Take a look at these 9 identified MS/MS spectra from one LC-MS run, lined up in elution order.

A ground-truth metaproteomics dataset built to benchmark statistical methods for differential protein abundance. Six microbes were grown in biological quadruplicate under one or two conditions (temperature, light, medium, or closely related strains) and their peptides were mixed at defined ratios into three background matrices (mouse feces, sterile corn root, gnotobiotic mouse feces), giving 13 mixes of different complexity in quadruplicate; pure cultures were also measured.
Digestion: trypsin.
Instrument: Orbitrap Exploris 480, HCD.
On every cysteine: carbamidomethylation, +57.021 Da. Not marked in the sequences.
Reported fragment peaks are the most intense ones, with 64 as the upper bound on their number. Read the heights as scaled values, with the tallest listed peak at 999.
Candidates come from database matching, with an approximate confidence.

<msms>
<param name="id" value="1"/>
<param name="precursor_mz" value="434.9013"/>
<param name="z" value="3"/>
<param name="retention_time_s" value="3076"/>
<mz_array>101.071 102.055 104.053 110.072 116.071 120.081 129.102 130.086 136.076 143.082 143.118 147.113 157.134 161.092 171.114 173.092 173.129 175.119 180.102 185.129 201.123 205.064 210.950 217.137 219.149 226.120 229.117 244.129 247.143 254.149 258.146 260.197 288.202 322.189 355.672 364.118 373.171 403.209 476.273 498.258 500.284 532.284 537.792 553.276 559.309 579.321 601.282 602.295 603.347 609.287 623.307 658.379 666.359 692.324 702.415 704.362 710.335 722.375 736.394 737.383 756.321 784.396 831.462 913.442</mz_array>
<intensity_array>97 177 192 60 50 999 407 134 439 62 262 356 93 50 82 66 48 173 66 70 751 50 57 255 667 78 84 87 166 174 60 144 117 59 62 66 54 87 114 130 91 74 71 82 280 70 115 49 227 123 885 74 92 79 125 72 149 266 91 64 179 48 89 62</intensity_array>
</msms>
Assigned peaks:
ion	m/z
Imm-Q	101.071
Imm-E	102.055
y1-H2O	129.102
y1-NH3	130.086
y1	147.113
a2	201.123
b2	229.117
y2-NH3	258.146
y10²⁺	537.792
b5	601.282
y6	603.347
y7	702.415
y8	831.462
Top candidate: DIDKEVGGTLQK
Confidence: 0.90
Competing matches: nothing close
Chemical formula: C55H95N15O21; Bond coverage: 5 of 11; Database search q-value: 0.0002; Observed mass: 1301.682 Da

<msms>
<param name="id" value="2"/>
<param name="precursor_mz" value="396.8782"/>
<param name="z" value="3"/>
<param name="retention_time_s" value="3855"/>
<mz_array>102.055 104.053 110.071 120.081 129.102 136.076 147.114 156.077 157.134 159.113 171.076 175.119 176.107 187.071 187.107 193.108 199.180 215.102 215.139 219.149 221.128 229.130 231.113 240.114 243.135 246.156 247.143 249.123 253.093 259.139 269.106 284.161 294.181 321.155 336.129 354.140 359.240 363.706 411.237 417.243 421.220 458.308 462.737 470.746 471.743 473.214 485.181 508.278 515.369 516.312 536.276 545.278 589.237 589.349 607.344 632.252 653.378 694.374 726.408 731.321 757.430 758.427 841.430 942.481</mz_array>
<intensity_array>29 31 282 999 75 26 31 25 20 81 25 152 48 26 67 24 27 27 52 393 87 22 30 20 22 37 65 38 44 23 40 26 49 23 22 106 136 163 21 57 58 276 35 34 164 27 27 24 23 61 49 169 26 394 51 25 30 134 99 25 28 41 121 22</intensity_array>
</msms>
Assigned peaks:
ion	m/z
Imm-M	104.053
Imm-H	110.071
Imm-F	120.081
y1	175.119
a2	219.149
FT-CO internal	221.128
b2-H2O	229.130
MV internal	231.113
y2	246.156
b2	247.143
FT internal	249.123
DH internal	253.093
HM internal	269.106
TDH-H2O internal	336.129
TDH internal	354.140
y3	359.240
y6²⁺	363.706
y7²⁺	421.220
y4	458.308
y8-H2O²⁺	462.737
y8²⁺	471.743
TDHM internal	485.181
y9-H2O²⁺	536.276
y9²⁺	545.278
y5	589.349
y6	726.408
b6	731.321
y7	841.430
y8	942.481
Top candidate: VFTDHMVLAR
Confidence: 0.99
Competing matches: nothing close
Chemical formula: C53H85N15O14S; Bond coverage: 9 of 9; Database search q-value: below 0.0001; Observed mass: 1187.613 Da

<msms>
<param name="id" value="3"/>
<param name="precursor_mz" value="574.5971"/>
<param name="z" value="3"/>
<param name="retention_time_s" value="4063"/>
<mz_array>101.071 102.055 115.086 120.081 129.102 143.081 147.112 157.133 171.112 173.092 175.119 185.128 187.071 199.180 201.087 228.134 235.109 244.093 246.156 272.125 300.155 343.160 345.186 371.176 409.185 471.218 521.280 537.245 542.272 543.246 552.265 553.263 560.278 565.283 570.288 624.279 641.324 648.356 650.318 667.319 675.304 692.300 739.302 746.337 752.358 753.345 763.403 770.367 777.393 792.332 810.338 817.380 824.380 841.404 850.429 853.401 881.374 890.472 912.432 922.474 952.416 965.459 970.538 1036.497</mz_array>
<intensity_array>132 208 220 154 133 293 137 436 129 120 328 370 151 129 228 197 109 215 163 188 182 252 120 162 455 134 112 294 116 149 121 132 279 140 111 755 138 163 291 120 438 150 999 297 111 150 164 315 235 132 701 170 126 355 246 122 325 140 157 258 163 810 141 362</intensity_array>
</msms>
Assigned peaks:
ion	m/z
Imm-Q	101.071
Imm-E	102.055
AA-CO internal	115.086
AA internal	143.081
GI internal	171.112
AE-CO internal	173.092
y1	175.119
AD internal	187.071
AE internal	201.087
b3	228.134
NE internal	244.093
AEA internal	272.125
NEV internal	343.160
y3-CH4SO	345.186
y3	409.185
b5	471.218
y4	537.245
b6-NH3	553.263
y5-CH4SO	560.278
b6	570.288
y5	624.279
b7	641.324
y6-CH4SO	675.304
y6	739.302
y7-CH4SO	746.337
b8-H2O	752.358
b8-NH3	753.345
b8	770.367
y7-H2O	792.332
y7	810.338
y8-CH4SO	817.380
b9-NH3	824.380
b9	841.404
y8	881.374
b10	912.432
y9	952.416
b11-H2O	965.459
Top candidate: GGINEVAEAAADSQSM(+15.99)R
Confidence: 0.99
Competing matches: nothing close
Chemical formula: C67H112N22O29S; Bond coverage: 12 of 16; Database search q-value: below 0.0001; Protein's organism: Rhizobium johnstonii; Observed mass: 1720.769 Da
Another precursor seems to contribute: LADSLETCLK (2+, m/z 575.29): y1 147.112, b2 185.128, b3 300.155, y5 650.318, y6 763.403, y7 850.429, y9 1036.497

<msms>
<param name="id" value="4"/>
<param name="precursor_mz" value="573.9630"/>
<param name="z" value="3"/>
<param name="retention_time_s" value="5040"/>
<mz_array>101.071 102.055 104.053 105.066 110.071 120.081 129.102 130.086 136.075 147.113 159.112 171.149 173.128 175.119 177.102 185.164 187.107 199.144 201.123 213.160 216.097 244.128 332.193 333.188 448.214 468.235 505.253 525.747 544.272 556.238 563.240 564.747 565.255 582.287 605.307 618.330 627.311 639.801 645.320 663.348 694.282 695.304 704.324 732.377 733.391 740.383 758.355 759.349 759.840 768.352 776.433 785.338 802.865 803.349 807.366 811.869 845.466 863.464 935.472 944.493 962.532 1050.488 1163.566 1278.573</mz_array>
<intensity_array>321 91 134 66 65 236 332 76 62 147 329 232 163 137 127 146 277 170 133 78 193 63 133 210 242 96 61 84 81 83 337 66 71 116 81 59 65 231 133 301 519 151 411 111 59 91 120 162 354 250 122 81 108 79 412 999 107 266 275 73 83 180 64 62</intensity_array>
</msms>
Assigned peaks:
ion	m/z
Imm-Q	101.071
Imm-M	104.053
y1-H2O	129.102
y1-NH3	130.086
y1	147.113
a2	171.149
b2	199.144
y6	663.348
b8	758.355
y7	776.433
y8	863.464
y9	962.532
Top candidate: VVMAGDGQVSLGQTVMK
Confidence: 0.90
Competing matches: nothing close
Chemical formula: C72H126N20O24S2; Bond coverage: 6 of 16; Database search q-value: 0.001; Observed mass: 1718.867 Da
Another precursor seems to contribute: VSQEDLDKLMDDASR (3+, m/z 574.60): y1 175.119, b2 187.107, y3 333.188, y4 448.214, y5 563.240, y6 694.282, y7 807.366, y9 1050.488, y10 1163.566

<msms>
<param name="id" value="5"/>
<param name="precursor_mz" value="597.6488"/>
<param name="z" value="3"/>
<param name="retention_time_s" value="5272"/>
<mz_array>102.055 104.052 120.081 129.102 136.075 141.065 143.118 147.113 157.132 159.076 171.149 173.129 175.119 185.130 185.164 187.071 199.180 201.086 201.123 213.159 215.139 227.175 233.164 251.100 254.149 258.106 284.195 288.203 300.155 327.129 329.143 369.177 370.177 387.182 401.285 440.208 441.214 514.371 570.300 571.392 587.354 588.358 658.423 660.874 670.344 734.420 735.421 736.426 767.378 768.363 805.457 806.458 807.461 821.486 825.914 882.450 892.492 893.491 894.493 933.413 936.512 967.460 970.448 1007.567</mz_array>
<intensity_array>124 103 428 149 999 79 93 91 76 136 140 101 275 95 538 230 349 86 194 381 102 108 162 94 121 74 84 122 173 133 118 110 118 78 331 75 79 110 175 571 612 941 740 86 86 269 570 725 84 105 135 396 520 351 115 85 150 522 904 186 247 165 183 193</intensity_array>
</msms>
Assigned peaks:
ion	m/z
Imm-E	102.055
Imm-Y	136.075
y1	175.119
a2	185.164
b2	213.159
b3	284.195
y2	288.203
AEQ internal	329.143
y3	401.285
y4	514.371
y5	571.392
y6	658.423
b6	670.344
y7	821.486
y8	936.512
b9	970.448
Top candidate: IVAEQENADYSGIIIR
Confidence: 0.99
Competing matches: nothing close
Chemical formula: C78H127N21O27; Bond coverage: 11 of 15; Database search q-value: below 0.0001; Observed mass: 1789.925 Da
Another precursor seems to contribute: ADLSAFPITTR (2+, m/z 596.32): b2 187.071, b3 300.155, y5 587.354, y6 734.420, y7 805.457, y8 892.492

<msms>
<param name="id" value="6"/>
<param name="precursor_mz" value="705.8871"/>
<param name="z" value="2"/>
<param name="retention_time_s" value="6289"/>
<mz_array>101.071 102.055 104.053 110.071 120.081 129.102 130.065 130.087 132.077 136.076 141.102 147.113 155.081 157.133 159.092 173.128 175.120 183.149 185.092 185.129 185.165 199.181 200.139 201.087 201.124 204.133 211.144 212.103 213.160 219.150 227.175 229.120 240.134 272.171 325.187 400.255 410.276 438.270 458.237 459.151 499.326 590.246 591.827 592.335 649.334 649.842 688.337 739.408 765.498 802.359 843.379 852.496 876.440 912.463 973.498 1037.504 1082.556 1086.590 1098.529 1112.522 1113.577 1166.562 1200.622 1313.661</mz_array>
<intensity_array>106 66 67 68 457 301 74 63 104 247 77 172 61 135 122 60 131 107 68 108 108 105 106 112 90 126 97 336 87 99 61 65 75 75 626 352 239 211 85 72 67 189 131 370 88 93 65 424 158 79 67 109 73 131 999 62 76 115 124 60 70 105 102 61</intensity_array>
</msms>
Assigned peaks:
ion	m/z
Imm-F	120.081
y1-H2O	129.102
y1-NH3	130.087
y1	147.113
a2	183.149
y2	204.133
b2	211.144
b3	325.187
y4	400.255
a4	410.276
b4	438.270
y5	499.326
y12²⁺	649.334
y8	876.440
y9	973.498
y10	1086.590
y11	1200.622
Top candidate: IPNIPFDDVPVGK
Confidence: 0.99
Competing matches: nothing close
Chemical formula: C66H103N15O19; Bond coverage: 9 of 12; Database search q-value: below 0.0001; Observed mass: 1409.760 Da

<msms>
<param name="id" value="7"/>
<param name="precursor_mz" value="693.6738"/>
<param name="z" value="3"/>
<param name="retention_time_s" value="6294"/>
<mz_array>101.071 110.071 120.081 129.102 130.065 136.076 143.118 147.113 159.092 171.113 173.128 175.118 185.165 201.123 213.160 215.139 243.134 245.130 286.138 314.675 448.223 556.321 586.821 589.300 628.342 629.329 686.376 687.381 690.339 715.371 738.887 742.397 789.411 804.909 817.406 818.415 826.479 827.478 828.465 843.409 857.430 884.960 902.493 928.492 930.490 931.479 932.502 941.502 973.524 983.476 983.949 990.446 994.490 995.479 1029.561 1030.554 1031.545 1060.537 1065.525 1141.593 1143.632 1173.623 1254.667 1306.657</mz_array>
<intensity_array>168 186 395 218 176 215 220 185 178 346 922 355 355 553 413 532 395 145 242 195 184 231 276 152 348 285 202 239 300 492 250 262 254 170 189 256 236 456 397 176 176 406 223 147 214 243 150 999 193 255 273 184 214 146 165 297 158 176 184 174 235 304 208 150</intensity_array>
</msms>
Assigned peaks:
ion	m/z
Imm-Q	101.071
Imm-H	110.071
a2	143.118
Imm-W	159.092
b2	171.113
y1	175.118
b3	286.138
y5	556.321
y13²⁺	738.887
y6	742.397
y7	857.430
y18²⁺	983.476
y8	994.490
y9	1065.525
y11	1306.657
Top candidate: IGDDAMAVLQAHDWPGNIR
Confidence: 0.99
Competing matches: nothing close
Chemical formula: C90H139N27O28S; Bond coverage: 11 of 18; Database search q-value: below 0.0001; Observed mass: 2078.000 Da

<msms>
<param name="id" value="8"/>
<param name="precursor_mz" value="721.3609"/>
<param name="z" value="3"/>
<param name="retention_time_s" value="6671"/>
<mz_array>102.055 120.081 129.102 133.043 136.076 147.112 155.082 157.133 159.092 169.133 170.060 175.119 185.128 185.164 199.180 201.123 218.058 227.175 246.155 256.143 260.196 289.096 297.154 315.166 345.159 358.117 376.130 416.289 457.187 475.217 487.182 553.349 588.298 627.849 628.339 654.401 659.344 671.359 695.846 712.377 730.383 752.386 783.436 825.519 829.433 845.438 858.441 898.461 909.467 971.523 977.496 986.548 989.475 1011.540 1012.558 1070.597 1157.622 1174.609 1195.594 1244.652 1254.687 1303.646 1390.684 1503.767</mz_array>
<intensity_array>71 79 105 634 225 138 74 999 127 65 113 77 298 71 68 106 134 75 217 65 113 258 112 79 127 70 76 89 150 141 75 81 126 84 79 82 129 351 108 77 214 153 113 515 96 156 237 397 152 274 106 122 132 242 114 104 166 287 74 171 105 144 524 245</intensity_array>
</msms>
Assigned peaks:
ion	m/z
Imm-E	102.055
y1-H2O	129.102
Imm-C(cam)	133.043
Imm-Y	136.076
y1	147.112
a2	157.133
b2	185.128
IS internal	201.123
CG internal	218.058
y2	260.196
CGA internal	289.096
GASV internal	315.166
b3	345.159
CGAS internal	376.130
y4	416.289
y5	553.349
y12²⁺	695.846
y13²⁺	752.386
y7	783.436
y15²⁺	845.438
y8	898.461
y17²⁺	909.467
y18²⁺	989.475
y9	1011.540
y10	1174.609
y11	1303.646
y12	1390.684
y13	1503.767
Top candidate: ALCGASVISEYLDETHGVLK
Confidence: 0.99
Competing matches: nothing close
Chemical formula: C94H152N24O32S; Bond coverage: 14 of 19; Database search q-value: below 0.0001; Observed mass: 2161.061 Da
Another precursor seems to contribute: WPSVLQAALGGDAR (2+, m/z 720.88): y1 175.119, y2 246.155, y7 659.344, y8 730.383, y9 858.441, y10 971.523, y11 1070.597, y12 1157.622, y13 1254.687

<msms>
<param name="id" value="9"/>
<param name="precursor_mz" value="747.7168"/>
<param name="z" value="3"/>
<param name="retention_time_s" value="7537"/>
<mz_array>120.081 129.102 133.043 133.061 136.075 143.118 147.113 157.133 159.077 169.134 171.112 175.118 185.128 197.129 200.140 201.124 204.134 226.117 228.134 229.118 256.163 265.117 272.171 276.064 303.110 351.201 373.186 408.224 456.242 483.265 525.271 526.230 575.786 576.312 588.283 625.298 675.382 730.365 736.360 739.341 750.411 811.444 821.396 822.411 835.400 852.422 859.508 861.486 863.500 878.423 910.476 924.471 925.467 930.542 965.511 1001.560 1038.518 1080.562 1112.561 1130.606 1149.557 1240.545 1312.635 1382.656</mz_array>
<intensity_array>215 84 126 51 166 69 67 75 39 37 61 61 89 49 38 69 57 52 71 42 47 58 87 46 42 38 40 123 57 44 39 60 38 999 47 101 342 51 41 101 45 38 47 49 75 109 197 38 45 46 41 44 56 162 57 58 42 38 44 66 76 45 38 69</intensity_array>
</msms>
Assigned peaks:
ion	m/z
Imm-F	120.081
y1-H2O	129.102
Imm-C(cam)	133.043
Imm-Y	136.075
AV-CO internal	143.118
y1	147.113
AI-CO internal	157.133
VP-CO internal	169.134
AV internal	171.112
AI internal	185.128
VP internal	197.129
NL-CO internal	200.140
LD-CO internal	201.124
y2	204.134
PAG internal	226.117
NL internal	228.134
LD internal	229.118
AAI internal	256.163
b2	265.117
DC internal	276.064
CAA internal	303.110
y3	351.201
PAGF internal	373.186
y4	408.224
NLLD internal	456.242
b4	526.230
y6	576.312
b5	625.298
y7	675.382
b6	739.341
b7-NH3	835.400
b7	852.422
y9	859.508
y10	930.542
b8	965.511
b12	1382.656
Top candidate: YTNFVNLLDCAAIAVPAGFGK
Confidence: 0.99
Competing matches: nothing close
Chemical formula: C103H157N25O29S; Bond coverage: 14 of 20; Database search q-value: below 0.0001; Observed mass: 2240.129 Da